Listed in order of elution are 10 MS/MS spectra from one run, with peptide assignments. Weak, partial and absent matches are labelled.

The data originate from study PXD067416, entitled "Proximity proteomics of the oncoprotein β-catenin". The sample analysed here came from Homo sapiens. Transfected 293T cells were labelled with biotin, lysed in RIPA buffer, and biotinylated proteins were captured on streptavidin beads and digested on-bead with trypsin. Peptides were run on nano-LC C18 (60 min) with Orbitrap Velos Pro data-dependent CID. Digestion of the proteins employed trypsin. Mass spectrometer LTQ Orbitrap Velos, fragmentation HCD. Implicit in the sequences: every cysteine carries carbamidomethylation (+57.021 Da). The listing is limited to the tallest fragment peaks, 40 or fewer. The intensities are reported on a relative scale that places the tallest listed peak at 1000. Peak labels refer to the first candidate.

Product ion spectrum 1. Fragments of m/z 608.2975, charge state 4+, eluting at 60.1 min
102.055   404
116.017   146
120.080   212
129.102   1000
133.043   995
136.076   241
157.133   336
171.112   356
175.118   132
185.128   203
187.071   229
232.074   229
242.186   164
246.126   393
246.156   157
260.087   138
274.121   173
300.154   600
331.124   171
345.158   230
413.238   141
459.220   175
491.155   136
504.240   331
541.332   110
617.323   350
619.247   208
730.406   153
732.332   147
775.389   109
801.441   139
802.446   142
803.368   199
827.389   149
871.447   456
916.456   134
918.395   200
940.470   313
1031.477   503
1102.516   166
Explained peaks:
E immonium: 102.06
y5: 617.32
y4: 504.24
y2: 246.16
y6: 730.41
y7 isotope: 802.45
y7: 801.44
y1: 175.12
Likeliest peptide: RRQQQEEDEQETAALLEEAR with an M+1 precursor
Confidence in the match: fair, 80%
Also possible: none found

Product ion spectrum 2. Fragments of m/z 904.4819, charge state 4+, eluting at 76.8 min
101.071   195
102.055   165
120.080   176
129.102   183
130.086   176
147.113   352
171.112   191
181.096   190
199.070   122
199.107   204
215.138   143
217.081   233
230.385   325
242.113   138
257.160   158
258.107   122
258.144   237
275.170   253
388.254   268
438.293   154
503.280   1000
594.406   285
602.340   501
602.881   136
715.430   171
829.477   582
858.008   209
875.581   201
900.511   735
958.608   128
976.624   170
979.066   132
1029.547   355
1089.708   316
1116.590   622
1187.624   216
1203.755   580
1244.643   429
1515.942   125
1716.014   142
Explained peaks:
y4: 503.28
y8: 900.51
y10: 1116.59
y7: 829.48
b11: 1203.76
y5: 602.34
y12: 1244.64
y9: 1029.55
y1: 147.11
b10: 1089.71
b5: 594.41
y3: 388.25
y2: 275.17
y2-NH3: 258.14
int SE: 217.08
y11: 1187.62
b16²⁺: 858.01
int PT: 199.11
b8: 875.58
Q immonium: 101.07
int PT-CO: 171.11
int PT-H2O: 181.10
y1-H2O: 129.10
y1-NH3: 130.09
y6: 715.43
b9: 976.62
E immonium: 102.06
y2-H2O: 257.16
b8²⁺: 438.29
int LT: 215.14
int GPS: 242.11
b9-H2O: 958.61
int AEG: 258.11
int SE-H2O: 199.07
Likeliest peptide: RKPVLPALTINPTIAEGPSPTSEGASEANLVDLQK with an M+1 precursor
Confidence in the match: fair, 65%
Also possible: none found

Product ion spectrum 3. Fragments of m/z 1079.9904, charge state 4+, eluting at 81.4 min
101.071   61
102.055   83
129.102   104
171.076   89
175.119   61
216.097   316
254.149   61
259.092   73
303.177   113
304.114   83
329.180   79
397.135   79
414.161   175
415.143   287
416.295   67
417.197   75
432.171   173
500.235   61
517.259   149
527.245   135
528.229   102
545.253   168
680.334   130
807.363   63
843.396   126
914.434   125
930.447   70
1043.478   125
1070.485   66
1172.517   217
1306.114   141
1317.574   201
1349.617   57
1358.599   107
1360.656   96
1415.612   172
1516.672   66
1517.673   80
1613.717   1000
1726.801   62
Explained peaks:
b2: 216.10
b11: 1317.57
y28³⁺: 1043.48
y1-H2O: 129.10
y11: 1360.66
E immonium: 102.06
b3: 329.18
b8: 930.45
y3: 416.30
Q immonium: 101.07
int PGV: 254.15
y24²⁺: 1349.62
Likeliest peptide: SQLKTQEDEEEISTSPGVSEFVSDAFDACNLNQEDLRK with an M+1 precursor
Confidence in the match: good, 90%
Also possible: none found
Calculated mass: 4314.9710 Da; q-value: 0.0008; Source protein: Synapse-associated protein 1 (SYAP1, Q96A49); Position in protein: 255-292

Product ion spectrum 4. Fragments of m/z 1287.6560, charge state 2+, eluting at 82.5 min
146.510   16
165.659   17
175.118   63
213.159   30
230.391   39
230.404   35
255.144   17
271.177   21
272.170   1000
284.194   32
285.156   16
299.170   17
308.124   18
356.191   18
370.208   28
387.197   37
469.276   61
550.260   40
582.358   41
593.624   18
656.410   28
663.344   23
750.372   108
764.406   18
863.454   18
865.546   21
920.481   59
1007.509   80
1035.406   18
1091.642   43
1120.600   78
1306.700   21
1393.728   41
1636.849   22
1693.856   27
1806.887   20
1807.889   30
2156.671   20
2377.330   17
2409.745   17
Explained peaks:
y2: 272.17
y6: 750.37
y9: 1007.51
y10: 1120.60
y1: 175.12
b6: 469.28
y8: 920.48
y13: 1393.73
b7: 582.36
y4: 550.26
y3: 387.20
b3: 284.19
y19 isotope: 1807.89
b2: 213.16
b21-NH3: 1693.86
y5: 663.34
y12: 1306.70
y19: 1806.89
int GLGQ: 356.19
y7: 863.45
y2-NH3: 255.14
int LGQ: 299.17
int GGLG: 285.16
Likeliest peptide: VLAAGGLGQGGGGGQSSVLSGISLYDPR with an M+1 precursor
Confidence in the match: tentative, 45%
Also possible: VLAAGGLGQGGGGGQ[Deamidated]SSVLSGISLYDPR, speculative, 30%; VLAAGGLGQ[Deamidated]GGGGGQSSVLSGISLYDPR, speculative, 15%
Source protein: Zinc finger CCCH domain-containing protein 4 (ZC3H4, Q9UPT8); Position in protein: 1125-1152

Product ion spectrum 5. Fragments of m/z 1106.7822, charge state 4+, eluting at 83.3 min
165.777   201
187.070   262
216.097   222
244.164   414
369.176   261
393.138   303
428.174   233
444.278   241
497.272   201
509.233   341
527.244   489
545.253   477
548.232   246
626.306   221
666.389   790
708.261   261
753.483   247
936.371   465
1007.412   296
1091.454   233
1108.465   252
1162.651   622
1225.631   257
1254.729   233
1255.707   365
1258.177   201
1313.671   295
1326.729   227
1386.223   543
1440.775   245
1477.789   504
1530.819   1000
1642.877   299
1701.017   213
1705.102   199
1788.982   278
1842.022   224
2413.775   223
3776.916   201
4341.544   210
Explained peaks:
b6-H2O: 527.24
b6: 545.25
y9: 1225.63
y11: 1440.78
b5-H2O: 428.17
b3: 216.10
y4: 626.31
Likeliest peptide: SAGETVPEGYTCVEATPSALQANLNYGSLKSPELFLCYKR with an M+3 precursor
Confidence in the match: speculative, 25%
Also possible: SAGETVPEGYTCVEATPSALQAN[Deamidated]LNYGSLKSPELFLCYKR with an M+2 precursor, speculative, 15%; SAGETVPEGYTCVEATPSALQANLN[Deamidated]YGSLKSPELFLCYKR with an M+2 precursor, speculative, 15%

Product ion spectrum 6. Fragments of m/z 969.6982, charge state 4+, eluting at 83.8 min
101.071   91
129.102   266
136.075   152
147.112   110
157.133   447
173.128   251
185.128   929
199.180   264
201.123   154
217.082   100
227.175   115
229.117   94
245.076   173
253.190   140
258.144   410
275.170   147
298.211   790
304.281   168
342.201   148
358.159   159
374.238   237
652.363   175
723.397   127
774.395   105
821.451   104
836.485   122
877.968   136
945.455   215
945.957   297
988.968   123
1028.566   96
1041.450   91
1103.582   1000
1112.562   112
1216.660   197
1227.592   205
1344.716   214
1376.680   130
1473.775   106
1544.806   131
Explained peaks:
b2: 185.13
b3: 298.21
a2: 157.13
y2-NH3: 258.14
y1-H2O: 129.10
int LL-CO: 199.18
y3: 374.24
y10: 1227.59
int DE: 245.08
int IDE: 358.16
int ID-CO: 201.12
Y immonium: 136.08
int LID: 342.20
y2: 275.17
int LL: 227.18
y9: 1112.56
y1: 147.11
y7: 821.45
int DE-CO: 217.08
int ID: 229.12
Q immonium: 101.07
Likeliest peptide: ALLIDEVCCQNDGPHSALYTMMKDQYANYVVQK with an M+1 precursor
Confidence in the match: fair, 65%
Also possible: ALLIDEVCCQN[Deamidated]DGPHSALYTMMKDQYANYVVQK, speculative, 20%
Source protein: Pumilio homolog 2 (PUM2, Q8TB72); Position in protein: 975-1007

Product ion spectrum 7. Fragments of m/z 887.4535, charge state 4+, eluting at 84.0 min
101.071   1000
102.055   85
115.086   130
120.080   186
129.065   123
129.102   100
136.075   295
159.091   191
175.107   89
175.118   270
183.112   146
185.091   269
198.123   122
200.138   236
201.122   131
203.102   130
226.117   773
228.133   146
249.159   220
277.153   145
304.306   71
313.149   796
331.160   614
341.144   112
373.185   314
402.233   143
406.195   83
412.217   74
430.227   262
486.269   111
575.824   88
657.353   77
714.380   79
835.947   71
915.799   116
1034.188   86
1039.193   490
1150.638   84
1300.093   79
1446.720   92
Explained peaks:
Q immonium: 101.07
b3-H2O: 313.15
b3: 331.16
y26³⁺: 1039.19
int PQF: 373.19
y1: 175.12
b2-H2O: 185.09
b4: 430.23
F immonium: 120.08
a4: 402.23
b2: 203.10
int PQFI: 486.27
a2: 175.11
E immonium: 102.06
int PQFILD: 714.38
b4-H2O: 412.22
Likeliest peptide: TTQVPQFILDDFIQNDRAAECNIVVTQPRR with an M+2 precursor
Confidence in the match: speculative, 30%
Also possible: TTQVPQFILDDFIQNDRAAECN[Deamidated]IVVTQPRR with an M+1 precursor, speculative, 15%

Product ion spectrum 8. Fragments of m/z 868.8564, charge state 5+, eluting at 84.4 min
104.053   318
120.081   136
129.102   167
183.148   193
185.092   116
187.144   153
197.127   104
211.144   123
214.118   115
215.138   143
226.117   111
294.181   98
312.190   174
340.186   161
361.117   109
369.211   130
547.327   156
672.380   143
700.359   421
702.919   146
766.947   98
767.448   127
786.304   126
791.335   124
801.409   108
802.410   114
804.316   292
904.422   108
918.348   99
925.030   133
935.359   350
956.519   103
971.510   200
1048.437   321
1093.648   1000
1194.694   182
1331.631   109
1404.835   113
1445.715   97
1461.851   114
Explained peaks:
y9: 1093.65
b9: 935.36
b10: 1048.44
M immonium: 104.05
b8: 804.32
int LP-CO: 183.15
y10: 1194.69
int PLT: 312.19
a2: 129.10
int PLE: 340.19
y9²⁺: 547.33
int LT-CO: 187.14
y12²⁺: 702.92
y5: 672.38
int LT: 215.14
F immonium: 120.08
int GPLT: 369.21
y14²⁺ isotope: 767.45
b8-H2O: 786.30
int PLECQY: 791.34
int LP: 211.14
y13: 1461.85
y12: 1404.84
int AGP: 226.12
int CEA: 361.12
int PV: 197.13
int PPV: 294.18
y14²⁺: 766.95
Likeliest peptide: VGECEASAMLPLECQYLNKNALTTLAGPLTPPVKHFQLK with an M+1 precursor
Confidence in the match: tentative, 45%
Also possible: VGECEASAMLPLECQYLNKN[Deamidated]ALTTLAGPLTPPVKHFQLK, speculative, 5%; VGECEASAMLPLECQYLN[Deamidated]KNALTTLAGPLTPPVKHFQLK, speculative, 5%

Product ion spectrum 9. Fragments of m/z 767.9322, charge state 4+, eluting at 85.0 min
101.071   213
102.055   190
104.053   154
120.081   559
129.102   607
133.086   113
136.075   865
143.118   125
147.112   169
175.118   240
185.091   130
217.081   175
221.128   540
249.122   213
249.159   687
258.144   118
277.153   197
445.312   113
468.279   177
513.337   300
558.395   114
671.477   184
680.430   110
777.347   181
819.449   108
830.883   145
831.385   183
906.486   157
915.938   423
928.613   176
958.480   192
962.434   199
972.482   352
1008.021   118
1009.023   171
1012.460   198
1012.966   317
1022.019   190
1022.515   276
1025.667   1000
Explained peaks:
y10: 1025.67
y1-H2O: 129.10
F immonium: 120.08
b16²⁺: 915.94
b17²⁺: 972.48
y10²⁺: 513.34
b18²⁺ isotope: 1022.52
Q immonium: 101.07
b18²⁺: 1022.02
E immonium: 102.06
y6: 671.48
b14²⁺ isotope: 831.39
b7: 777.35
int PSAVL: 468.28
y9: 928.61
y1: 147.11
M immonium: 104.05
b14²⁺: 830.88
int SAV: 258.14
y5: 558.40
y4: 445.31
Likeliest peptide: RAFSEADMERPLQELGLVPSAVLIVAKK with an M+1 precursor
Confidence in the match: good, 90%
Also possible: none found
Calculated mass: 3066.6900 Da; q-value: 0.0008; Source protein: UBX domain-containing protein 1 (UBXN1, Q04323); Position in protein: 267-294

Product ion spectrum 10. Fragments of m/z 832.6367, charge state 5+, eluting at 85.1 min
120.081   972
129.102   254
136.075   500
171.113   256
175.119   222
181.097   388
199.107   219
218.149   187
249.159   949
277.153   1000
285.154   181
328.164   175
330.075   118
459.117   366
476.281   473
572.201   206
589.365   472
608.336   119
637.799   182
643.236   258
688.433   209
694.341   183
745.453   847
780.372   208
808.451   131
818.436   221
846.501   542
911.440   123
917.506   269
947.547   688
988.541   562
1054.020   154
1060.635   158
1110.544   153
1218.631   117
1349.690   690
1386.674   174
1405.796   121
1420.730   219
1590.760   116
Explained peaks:
int YI: 277.15
F immonium: 120.08
int YI-CO: 249.16
y7: 745.45
y9: 947.55
y8: 846.50
Y immonium: 136.08
y4: 476.28
y5: 589.37
int PT-H2O: 181.10
int PT-CO: 171.11
y1: 175.12
int PT: 199.11
y6: 688.43
b11: 1386.67
y10: 1060.64
y13: 1405.80
b13: 1590.76
Likeliest peptide: MCHNVNRVVYIFGPPVKEPPTDVTPTFLTTGVLSTLR with an M+3 precursor
Confidence in the match: good, 85%
Also possible: none found
Calculated mass: 4155.1649 Da; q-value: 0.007; Source protein: GMP synthase [glutamine-hydrolyzing] (GMPS, P49915); Position in protein: 553-589